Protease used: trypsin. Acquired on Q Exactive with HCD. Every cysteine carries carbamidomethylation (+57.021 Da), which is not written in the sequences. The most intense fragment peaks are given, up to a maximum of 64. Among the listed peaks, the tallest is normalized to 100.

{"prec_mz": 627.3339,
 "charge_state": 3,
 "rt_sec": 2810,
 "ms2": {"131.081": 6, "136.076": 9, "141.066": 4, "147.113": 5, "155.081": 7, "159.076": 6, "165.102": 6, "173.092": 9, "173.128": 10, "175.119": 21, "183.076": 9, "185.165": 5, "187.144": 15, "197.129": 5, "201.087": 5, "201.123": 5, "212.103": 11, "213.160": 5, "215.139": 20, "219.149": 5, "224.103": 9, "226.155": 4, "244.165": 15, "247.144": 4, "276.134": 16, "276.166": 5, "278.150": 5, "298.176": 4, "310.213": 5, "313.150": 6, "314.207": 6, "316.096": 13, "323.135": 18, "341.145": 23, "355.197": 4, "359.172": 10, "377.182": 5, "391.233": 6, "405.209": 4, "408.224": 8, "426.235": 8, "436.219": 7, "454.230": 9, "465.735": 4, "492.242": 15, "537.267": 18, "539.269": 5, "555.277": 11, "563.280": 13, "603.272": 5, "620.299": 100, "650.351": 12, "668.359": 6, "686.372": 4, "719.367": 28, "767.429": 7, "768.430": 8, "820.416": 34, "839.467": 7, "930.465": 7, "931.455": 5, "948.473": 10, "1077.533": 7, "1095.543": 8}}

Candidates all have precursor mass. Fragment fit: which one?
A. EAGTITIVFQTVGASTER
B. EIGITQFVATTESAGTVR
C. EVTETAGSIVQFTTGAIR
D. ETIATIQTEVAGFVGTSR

EAGTITIVFQTVGASTER (A).

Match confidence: 0.99
Ions assigned: 620.299 y6; 820.416 y8; 719.367 y7; 341.145 b4-H2O; 175.119 y1; 215.139 internal TI; 276.134 internal FQ; 187.144 internal TI-CO; 492.242 y4; 563.280 y5; 555.277 b6-H2O; 173.128 internal TV-CO; 359.172 internal FQT-H2O; 948.473 y9; 173.092 a2; 183.076 b2-H2O; 454.230 b5-H2O; 1095.543 y10; 767.429 b8-H2O; 930.465 y9-H2O; 1077.533 y10-H2O; 314.207 internal TIV; 668.359 b7-H2O; 131.081 internal GT-CO; 159.076 internal GT; 219.149 internal VF-CO; 197.129 internal TI-H2O; 603.272 y6-NH3; 931.455 y9-NH3; 539.269 y10-H2O++; 201.123 internal TV; 213.160 internal IV; 185.165 internal IV-CO; 377.182 internal FQT; 201.087 b2; 465.735 y9-H2O++; 405.209 y3; 247.144 internal VF; 686.372 b7; 141.066 internal GT-H2O